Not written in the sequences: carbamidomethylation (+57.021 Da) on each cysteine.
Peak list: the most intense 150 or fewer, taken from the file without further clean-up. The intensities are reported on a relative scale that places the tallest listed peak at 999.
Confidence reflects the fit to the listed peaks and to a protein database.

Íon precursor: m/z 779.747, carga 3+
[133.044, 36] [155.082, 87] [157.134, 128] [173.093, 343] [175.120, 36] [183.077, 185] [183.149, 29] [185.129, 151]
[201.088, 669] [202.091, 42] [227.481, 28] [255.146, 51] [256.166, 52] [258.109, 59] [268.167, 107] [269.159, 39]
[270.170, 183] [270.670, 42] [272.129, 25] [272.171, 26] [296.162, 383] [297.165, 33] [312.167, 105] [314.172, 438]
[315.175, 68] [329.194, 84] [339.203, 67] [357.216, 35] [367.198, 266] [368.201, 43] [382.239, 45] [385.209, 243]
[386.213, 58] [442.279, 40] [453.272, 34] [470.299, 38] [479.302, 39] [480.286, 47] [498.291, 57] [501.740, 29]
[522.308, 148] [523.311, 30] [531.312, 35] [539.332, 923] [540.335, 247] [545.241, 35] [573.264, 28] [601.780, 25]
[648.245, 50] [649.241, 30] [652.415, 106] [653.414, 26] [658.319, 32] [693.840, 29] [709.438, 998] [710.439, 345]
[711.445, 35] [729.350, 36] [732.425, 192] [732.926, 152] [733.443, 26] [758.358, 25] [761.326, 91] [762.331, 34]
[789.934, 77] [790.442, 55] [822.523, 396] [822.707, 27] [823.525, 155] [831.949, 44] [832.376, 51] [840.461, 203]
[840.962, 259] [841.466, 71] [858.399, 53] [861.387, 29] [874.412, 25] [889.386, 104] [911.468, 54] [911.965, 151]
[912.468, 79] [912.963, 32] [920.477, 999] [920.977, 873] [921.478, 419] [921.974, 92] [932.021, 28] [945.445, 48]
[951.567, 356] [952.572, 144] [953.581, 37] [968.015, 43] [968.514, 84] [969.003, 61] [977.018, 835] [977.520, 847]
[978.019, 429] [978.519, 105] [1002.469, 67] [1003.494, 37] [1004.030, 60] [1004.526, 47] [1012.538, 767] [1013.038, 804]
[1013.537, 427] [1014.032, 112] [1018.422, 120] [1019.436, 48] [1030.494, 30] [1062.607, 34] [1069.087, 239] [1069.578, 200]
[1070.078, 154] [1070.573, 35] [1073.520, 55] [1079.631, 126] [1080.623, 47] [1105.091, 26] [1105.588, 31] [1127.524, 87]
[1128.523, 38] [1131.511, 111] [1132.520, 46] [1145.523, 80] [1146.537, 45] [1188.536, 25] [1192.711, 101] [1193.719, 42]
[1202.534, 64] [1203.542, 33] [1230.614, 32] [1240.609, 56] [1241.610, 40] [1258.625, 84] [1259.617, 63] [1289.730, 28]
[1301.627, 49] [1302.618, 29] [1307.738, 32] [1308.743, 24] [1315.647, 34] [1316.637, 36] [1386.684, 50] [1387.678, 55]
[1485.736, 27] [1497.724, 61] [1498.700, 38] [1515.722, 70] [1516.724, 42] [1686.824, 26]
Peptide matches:
#1 EALALCTDRDLQEIGIPLGPR, 99%
Modifications: only the fixed ones
Share of listed intensity explained: 88%
Bond coverage: 19 of 20
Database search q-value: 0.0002
Protein: Triacylglycerol hydrolase DDHD2 (DDHD2, O94830)
Position in protein: 414-434
Neutral mass: 2336.219 Da
Stretches of unproven order: E1-A2
Fragment matches:
- 920.477: y16++
- 709.438: y7
- 539.332: y5
- 920.977: y16++ M+1
- 977.520: y17++ M+1
- 977.018: y17++
- 1013.038: y18++ M+1
- 1012.538: y18++
- 201.088: b2
- 314.172: b3
- 978.019: y17++ M+2
- 1013.537: y18++ M+2
- 921.478: y16++ M+2
- 822.523: y8
- 296.162: b3-H2O
- 951.567: y9
- 710.439: y7 M+1
- 173.093: a2
- 367.198: b4-H2O
- 840.962: y15++ M+1
- 540.335: y5 M+1
- 385.209: b4
- 1069.087: y19++
- 840.461: y15++
- 732.425: y13++
- 183.077: b2-H2O
- 270.170: y5++
- 823.525: y8 M+1
- 732.926: y13++ M+1
- 185.129: int AL
- 911.965: y16-NH3++
- 522.308: y5-NH3
- 952.572: y9 M+1
- 157.134: int AL-CO
- 1079.631: y10
- 1014.032: y18++ M+3
- 268.167: int GIP
- 652.415: y6
- 978.519: y17++ M+3
- 312.167: y3-NH3
- 1192.711: y11
- 921.974: y16++ M+3
- 155.082: int GP
- 1127.524: b10-H2O
- 1258.625: b11
- 329.194: y3
- 968.514: y17-NH3++
- 1145.523: b10
- 912.468: y16-NH3++ M+1
- 789.934: y14++
- 841.466: y15++ M+2
- 1515.722: b13
- 315.175: b3 M+1
- 1259.617: b11 M+1
- 1004.030: y18-NH3++
- 258.109: int QE
- 386.213: b4 M+1
- 498.291: b5
- 1240.609: b11-H2O
- 1387.678: b12 M+1
- 790.442: y14++ M+1
- 911.468: y16-H2O++
- 256.166: int ALA
- 255.146: y2-NH3
- 1386.684: b12
- 480.286: b5-H2O
- 1004.526: y18-NH3++ M+1
- 831.949: y15-NH3++
- 968.015: y17-H2O++
- 368.201: b4-H2O M+1
- 1516.724: b13 M+1
- 202.091: b2 M+1
- 1193.719: y11 M+1
- 270.670: y5++ M+1
- 1241.610: b11-H2O M+1
- 442.279: y4
- 1498.700: b13-NH3
- 1128.523: b10-H2O M+1
- 470.299: a5
- 953.581: y9 M+2
- 133.044: immonium C(cam)
- 175.120: y1
- 711.445: y7 M+2
- 357.216: a4
- 531.312: y10-H2O++
- 1062.607: y10-NH3
- 297.165: b3-H2O M+1
- 912.963: y16-NH3++ M+2
- 1307.738: y12
- 658.319: b6
- 1230.614: a11
- 523.311: y5-NH3 M+1
- 1030.494: b9
- 693.840: b12++
- 1289.730: y12-H2O
- 573.264: b10++
- 653.414: y6 M+1
- 272.171: y2
- 758.358: b13++
- 1308.743: y12 M+1

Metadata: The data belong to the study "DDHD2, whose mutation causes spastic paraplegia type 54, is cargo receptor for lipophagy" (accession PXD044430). organism=Homo sapiens. Experimental condition: strain: 293T; material: cell lysate; genotype: FLAG-DDHD2 overexpression; treatment: oleic acid; extract: anti-FLAG immunoprecipitation. Proteolytic enzyme: trypsin. The instrument in this experiment was Orbitrap Fusion Lumos; ions were fragmented by HCD.